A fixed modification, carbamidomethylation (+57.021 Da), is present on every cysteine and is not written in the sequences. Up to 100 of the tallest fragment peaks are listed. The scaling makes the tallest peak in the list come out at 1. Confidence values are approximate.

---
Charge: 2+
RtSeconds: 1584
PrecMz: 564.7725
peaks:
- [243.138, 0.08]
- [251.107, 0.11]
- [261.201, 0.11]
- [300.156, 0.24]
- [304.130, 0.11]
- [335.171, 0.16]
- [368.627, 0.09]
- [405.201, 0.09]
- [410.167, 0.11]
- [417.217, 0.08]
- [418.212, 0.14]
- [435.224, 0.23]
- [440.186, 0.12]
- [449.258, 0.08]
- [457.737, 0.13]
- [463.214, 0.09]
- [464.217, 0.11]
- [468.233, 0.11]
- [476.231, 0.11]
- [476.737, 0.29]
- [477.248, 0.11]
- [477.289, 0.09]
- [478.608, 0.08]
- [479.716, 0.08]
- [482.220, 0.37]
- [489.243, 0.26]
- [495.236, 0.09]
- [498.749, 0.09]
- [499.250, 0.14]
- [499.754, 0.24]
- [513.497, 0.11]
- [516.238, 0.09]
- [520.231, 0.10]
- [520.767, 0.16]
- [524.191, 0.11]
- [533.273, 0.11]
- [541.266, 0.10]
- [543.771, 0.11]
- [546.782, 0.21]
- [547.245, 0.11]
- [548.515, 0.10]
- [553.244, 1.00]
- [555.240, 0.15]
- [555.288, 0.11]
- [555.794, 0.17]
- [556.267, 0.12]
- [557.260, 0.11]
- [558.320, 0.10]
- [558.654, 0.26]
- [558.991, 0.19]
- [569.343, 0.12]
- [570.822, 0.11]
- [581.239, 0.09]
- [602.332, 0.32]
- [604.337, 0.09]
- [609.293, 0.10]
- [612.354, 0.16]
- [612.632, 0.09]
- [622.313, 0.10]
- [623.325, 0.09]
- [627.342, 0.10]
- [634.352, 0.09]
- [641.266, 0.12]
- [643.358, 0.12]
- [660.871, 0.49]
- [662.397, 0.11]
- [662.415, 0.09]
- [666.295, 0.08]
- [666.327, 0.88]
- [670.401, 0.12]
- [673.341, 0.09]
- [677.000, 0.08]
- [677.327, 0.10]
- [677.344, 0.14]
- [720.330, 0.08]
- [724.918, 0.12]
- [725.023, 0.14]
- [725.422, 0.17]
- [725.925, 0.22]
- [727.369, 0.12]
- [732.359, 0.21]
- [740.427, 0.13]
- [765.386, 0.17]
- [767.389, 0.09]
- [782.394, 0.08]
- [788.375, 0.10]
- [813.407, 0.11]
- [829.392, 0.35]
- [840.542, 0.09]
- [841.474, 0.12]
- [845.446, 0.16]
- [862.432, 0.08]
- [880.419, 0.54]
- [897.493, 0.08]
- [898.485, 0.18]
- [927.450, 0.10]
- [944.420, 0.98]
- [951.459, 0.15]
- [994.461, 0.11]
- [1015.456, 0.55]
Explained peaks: [(335.17, "y3"), (482.22, "y4"), (553.24, "y5"), (666.33, "y6"), (829.39, "y7"), (944.42, "y8"), (1015.46, "y9"), (300.16, "b3"), (463.21, "b4"), (418.21, "y4-CH4SO"), (602.33, "y6-CH4SO"), (880.42, "y8-CH4SO"), (951.46, "y9-CH4SO"), (435.22, "a4"), (556.27, "parent-NH3(2+)")]
Best hit: IADYIAM[Oxidation]GMK (45%); or LADYIAM[Oxidation]GMK (45%)
The sequence fits with Ile and with Leu.
Observed mass: 1127.530 Da

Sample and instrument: Sample: Flavobacterium sp. F52. The sample: material: whole cells; medium: minimal A medium with glucose. The protease here was trypsin. Run on Orbitrap Fusion.